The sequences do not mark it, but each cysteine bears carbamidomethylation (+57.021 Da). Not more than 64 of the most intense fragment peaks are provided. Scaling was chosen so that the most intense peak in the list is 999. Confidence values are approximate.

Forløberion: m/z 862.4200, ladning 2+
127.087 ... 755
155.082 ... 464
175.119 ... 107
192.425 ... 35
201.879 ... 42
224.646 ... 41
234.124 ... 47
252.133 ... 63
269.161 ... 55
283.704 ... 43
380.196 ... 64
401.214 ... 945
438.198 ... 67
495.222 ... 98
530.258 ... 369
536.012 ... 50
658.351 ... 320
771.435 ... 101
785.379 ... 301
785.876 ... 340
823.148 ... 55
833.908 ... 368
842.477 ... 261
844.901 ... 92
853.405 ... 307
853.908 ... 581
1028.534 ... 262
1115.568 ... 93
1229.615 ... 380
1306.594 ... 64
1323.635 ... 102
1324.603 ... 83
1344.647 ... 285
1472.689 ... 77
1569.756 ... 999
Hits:
- GPPQDNSGEALKEPER | 99%
Mods: none; Formula: C71H114N22O28; Calculated mass: 1722.8173 Da; Error: +4.7 ppm; Explained intensity: 94%; Species: Homo sapiens; Order not shown by the fragments: G8-E9, P14-E15
Marked peaks: y14 1569.756 | y3 401.214 | a2 127.087 | precursor-NH3++ 853.908 | b2 155.082 | y11 1229.615 | y4 530.258 | y15++ 833.908 | y14++ M+1 785.876 | y5 658.351 | precursor-H2O++ 853.405 | y14++ 785.379 | y12 1344.647 | y9 1028.534 | y7 842.477 | y1 175.119 | b13 1323.635 | y6 771.435 | b5 495.222 | y10 1115.568 | y13 1472.689 | internal-PPQD 438.198 | b13-NH3 1306.594 | b4 380.196 | b3 252.133 | b3-H2O 234.124

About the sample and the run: Derived from Homo sapiens. Fragmentation was carried out by HCD.